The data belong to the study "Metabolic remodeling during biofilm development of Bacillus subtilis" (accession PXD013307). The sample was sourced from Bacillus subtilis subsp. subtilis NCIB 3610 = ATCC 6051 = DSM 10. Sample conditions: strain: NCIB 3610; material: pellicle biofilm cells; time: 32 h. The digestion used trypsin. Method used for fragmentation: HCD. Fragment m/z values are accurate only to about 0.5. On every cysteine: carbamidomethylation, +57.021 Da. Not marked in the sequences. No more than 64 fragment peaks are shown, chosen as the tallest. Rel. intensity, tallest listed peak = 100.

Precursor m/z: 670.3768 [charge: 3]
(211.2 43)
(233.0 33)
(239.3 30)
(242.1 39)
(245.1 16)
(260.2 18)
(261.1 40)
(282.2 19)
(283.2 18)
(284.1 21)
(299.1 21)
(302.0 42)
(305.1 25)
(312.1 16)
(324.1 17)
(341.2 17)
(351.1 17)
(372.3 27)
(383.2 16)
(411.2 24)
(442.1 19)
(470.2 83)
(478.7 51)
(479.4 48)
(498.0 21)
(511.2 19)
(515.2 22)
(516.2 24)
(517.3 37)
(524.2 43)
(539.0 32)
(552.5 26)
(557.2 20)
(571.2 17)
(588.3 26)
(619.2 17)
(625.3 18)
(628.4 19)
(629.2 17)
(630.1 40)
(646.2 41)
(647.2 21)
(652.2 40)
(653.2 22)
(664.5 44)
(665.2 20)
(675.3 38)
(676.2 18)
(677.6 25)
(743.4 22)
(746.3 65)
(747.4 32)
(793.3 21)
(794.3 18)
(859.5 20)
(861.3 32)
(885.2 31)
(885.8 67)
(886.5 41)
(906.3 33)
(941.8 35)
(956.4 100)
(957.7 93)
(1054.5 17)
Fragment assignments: y3 = 305.1, y6 = 588.3, y7 = 675.3, y8 = 746.3, y9 = 859.5, y10 = 956.4, y10++ = 478.7, y11++ = 552.5, b3 = 299.1, b6 = 646.2, b7 = 743.4, b8 = 906.3, y6-NH3 = 571.2, b5-H2O = 515.2, b5-NH3 = 516.2, p-H2O+++ = 664.5, b6 isotope = 647.2, y7 isotope = 676.2, y8 isotope = 747.4
Assignment: QGISFIPYFPLASGLLTGK, 0.99
Modified residues: none
Elemental formula: C97H149N21O25
Calculated mass: 2008.1033 Da
Mass error: +2.6 ppm
Bond coverage: 10 of 18
Precursor neutral mass: 2008.109 Da
Residues the ladder does not order: Q1-I3, S4-I6, G14-L16, T17-K19